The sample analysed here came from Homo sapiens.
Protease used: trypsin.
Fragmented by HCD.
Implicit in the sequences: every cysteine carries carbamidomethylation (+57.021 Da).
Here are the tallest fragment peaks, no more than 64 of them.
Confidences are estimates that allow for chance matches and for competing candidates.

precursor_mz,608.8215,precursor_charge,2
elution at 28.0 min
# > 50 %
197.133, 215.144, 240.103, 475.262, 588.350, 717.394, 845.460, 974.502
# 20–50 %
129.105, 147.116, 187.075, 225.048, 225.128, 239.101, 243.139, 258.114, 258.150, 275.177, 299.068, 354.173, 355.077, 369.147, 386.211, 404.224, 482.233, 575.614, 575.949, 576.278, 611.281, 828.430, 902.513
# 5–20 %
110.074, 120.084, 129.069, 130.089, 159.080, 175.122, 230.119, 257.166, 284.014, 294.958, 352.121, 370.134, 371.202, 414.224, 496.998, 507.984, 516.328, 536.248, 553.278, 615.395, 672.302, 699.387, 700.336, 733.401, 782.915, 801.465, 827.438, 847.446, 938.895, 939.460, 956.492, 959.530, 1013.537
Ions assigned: 243.139 [b2] | 386.211 [y3-H2O] | 845.460 [y7] | 956.492 [y8-H2O] | 974.502 [y8]
Peptide: ELQ(+0.98)KELAEQK (toss-up)
Observed mass: 1215.628 Da